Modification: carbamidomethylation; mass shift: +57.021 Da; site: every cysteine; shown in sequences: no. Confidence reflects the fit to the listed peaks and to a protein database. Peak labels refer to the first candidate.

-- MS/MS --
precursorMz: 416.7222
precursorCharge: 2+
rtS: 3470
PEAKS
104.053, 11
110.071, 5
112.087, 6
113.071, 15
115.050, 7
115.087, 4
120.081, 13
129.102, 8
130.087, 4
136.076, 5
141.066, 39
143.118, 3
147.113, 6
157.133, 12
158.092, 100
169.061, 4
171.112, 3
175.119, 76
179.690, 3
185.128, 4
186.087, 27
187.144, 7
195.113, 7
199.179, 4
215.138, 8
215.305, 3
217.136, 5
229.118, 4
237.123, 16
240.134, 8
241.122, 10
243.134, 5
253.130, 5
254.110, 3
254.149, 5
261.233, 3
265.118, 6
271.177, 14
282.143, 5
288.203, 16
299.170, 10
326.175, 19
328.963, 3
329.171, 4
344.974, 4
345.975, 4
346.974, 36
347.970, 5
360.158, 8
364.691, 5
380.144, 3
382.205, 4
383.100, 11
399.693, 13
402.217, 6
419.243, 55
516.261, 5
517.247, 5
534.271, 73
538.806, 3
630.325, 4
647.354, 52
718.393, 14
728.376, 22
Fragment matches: 175.119 y(1) +R | 288.203 y(2) +L | 419.243 y(3) +M | 534.271 y(4) +D | 647.354 y(5) +L | 718.393 y(6) +A | 186.087 b(2) +NA | 299.170 b(3) +L | 402.217 y(3)-17 | 516.261 y(4)-18 | 517.247 y(4)-17 | 630.325 y(5)-17 | 169.061 b(2)-17 | 282.143 b(3)-17 | 158.092 a(2) | 271.177 a(3) | 157.133 int AL-28 | 185.128 int AL | 229.118 int LD | 360.158 int LDM | 104.053 immonium M | 112.087 immonium R-17
Peptide: NALDMLR
Certainty: secure
PTMs: none
Calculated monoisotopic mass: 831.4273 Da
Precursor error: +3.1 ppm
Explained intensity: 59%
Cleavages seen: 6 of 6
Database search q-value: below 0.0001
Protein's organism: Chlamydomonas reinhardtii
Precursor neutral mass: 831.430 Da
Order taken from the database: none

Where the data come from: Taxonomy: Chlamydomonas reinhardtii. For digestion, trypsin was used. The spectra come from Q Exactive HF, and fragmentation was by HCD.